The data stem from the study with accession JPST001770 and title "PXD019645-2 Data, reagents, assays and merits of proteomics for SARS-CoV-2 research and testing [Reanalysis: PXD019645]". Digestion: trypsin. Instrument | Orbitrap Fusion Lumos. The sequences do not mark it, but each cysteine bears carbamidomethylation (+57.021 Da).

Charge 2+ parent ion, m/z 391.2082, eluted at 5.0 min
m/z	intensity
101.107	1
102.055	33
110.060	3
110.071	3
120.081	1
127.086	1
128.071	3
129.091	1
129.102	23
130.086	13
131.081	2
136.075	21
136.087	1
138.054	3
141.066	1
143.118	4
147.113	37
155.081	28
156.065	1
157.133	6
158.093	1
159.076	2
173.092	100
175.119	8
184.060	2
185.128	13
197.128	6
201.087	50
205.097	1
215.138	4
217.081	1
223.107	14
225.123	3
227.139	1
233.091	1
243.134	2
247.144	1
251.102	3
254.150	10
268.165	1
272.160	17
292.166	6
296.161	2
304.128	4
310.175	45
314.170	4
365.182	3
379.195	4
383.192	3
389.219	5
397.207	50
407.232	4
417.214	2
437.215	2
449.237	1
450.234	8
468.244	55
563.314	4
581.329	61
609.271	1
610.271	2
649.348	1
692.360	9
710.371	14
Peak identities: 101.107 = imm(K); 102.055 = imm(E); 129.102 = y1-H2O; 130.086 = y1-NH3; 131.081 = int AS-CO; 136.075 = imm(Y); 141.066 = int AS-H2O; 147.113 = y1; 157.133 = int LA-CO; 159.076 = int AS; 173.092 = a2; 185.128 = int LA; 201.087 = b2; 215.138 = int EL-CO; 223.107 = int SY-CO; 225.123 = int EL-H2O; 233.091 = int SY-H2O; 243.134 = int EL; 251.102 = int SY; 254.150 = int LAS-H2O; 272.160 = int LAS; 292.166 = y2-H2O; 296.161 = b3-H2O; 310.175 = y2; 314.170 = b3; 379.195 = y3-H2O; 397.207 = y3; 450.234 = y4-H2O; 468.244 = y4; 563.314 = y5-H2O; 581.329 = y5; 692.360 = y6-H2O; 710.371 = y6
Suggested sequence: AELASYK, probability 99%
Calculated mass: 780.4018 Da
Error: +0.1 ppm
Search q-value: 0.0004